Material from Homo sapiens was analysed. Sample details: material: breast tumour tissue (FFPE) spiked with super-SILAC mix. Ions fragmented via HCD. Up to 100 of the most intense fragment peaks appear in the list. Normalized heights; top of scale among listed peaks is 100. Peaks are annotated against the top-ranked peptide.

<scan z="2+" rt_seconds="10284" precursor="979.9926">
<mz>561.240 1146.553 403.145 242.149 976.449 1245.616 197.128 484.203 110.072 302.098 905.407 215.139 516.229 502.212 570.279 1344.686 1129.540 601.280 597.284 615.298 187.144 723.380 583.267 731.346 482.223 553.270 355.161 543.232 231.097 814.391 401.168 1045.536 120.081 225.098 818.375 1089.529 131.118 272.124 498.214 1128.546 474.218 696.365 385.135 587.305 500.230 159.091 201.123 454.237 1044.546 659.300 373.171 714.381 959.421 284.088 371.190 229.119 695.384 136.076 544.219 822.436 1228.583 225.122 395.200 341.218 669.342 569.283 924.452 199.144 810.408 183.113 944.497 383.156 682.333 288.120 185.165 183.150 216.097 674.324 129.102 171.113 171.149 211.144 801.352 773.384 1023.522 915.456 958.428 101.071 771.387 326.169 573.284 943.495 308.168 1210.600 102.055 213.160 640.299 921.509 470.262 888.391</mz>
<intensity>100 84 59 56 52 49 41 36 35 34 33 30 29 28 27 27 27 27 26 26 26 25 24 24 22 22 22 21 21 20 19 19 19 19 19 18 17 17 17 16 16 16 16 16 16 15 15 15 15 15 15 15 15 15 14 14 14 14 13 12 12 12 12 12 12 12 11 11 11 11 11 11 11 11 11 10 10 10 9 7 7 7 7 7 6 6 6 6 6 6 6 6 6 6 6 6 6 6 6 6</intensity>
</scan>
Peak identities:
y5: 561.24
y6 +L: 674.32
y7 +G: 731.35
y8 +S: 818.38
y9 +S: 905.41
y10 +A: 976.45
y11 +I: 1089.53
y12 +G: 1146.55
y13 +V: 1245.62
y14 +V: 1344.69
b2 +IT: 215.14
b5 +EGD: 516.23
b6 +V: 615.30
y5-H2O: 543.23
y5-NH3: 544.22
y8-NH3: 801.35
y9-NH3: 888.39
y10-H2O: 958.43
y10-NH3: 959.42
y12-H2O: 1128.55
y13-NH3: 1228.58
y16-NH3²⁺: 771.39
b2-H2O: 197.13
b3-H2O: 326.17
b5-H2O: 498.21
b6-H2O: 597.28
a2: 187.14
a6: 587.31
int(GI): 171.11
int(VV-CO): 171.15
int(VV): 199.14
int(HS): 225.10
int(TE): 231.10
int(GIA): 242.15
int(GDV): 272.12
int(EGD-H2O): 284.09
int(TEG): 288.12
int(EGD): 302.10
int(VGIA): 341.22
int(GDVV): 371.19
int(SGLH): 395.20
int(EGDV): 401.17
int(TEGD): 403.15
imm E: 102.06
imm H: 110.07
imm F: 120.08
Proposed peptide: ITEGDVVVGIASSGLHSNGF
Confidence: 99%
Mods: none
Elemental formula: C85H135N23O30
Theoretical neutral mass: 1957.9745 Da
Precursor mass error: -2.0 ppm
Bonds covered: 12 of 19
Taxon: Homo sapiens
Precursor neutral mass: 1957.971 Da